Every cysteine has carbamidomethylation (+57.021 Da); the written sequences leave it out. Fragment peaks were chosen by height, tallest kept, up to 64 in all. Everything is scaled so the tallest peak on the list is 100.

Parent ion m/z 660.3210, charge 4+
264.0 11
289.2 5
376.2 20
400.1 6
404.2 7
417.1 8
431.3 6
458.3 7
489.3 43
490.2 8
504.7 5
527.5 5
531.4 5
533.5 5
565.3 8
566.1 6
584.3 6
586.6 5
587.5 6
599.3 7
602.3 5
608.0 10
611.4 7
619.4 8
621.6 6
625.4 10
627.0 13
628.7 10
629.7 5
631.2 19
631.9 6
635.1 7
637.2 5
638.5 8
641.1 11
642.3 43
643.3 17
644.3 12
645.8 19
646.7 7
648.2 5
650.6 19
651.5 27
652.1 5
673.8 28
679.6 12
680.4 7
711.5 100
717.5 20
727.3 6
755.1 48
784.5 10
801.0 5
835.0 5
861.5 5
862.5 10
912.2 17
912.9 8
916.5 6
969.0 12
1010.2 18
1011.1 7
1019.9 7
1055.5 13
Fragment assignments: {"289.2": "y2 +NR", "376.2": "y3 +S", "489.3": "y4 +L", "602.3": "y5 +L", "527.5": "b5", "912.2": "b16++", "717.5": "b19+++ +LTL", "755.1": "b20+++ +L", "1010.2": "b18-H2O++", "711.5": "b19-H2O+++", "862.5": "b15++ or b8", "490.2": "y4 iso1"}
Likeliest peptide: APTTRGT(ph)PQT(ph)PKDDPVLTLLSNR
Assignment confidence: moderate, 65%
Other candidates: APT(ph)TRGT(ph)PQTPKDDPVLTLLSNR, very low, 10%; APTT(ph)RGT(ph)PQTPKDDPVLTLLSNR, very low, 10%; APT(ph)TRGTPQT(ph)PKDDPVLTLLSNR, very low, 5%
The doubt is over which residue is modified.
Protein: Metal transporter CNNM1 (Cnnm1, Q0GA42); Taxon: Mus musculus; Measured neutral mass: 2637.255 Da

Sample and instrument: organism=Mus musculus. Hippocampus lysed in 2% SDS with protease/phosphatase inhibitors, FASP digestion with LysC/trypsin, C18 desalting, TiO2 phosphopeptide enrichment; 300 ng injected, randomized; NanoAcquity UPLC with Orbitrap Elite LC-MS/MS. Sample details: material: hippocampus; time: 9 months of age; extract: TiO2-enriched phosphopeptides. Digestion was done with trypsin. Acquired on LTQ Orbitrap Elite with CID. Fragments were measured at unit resolution, so match them within 0.5 m/z.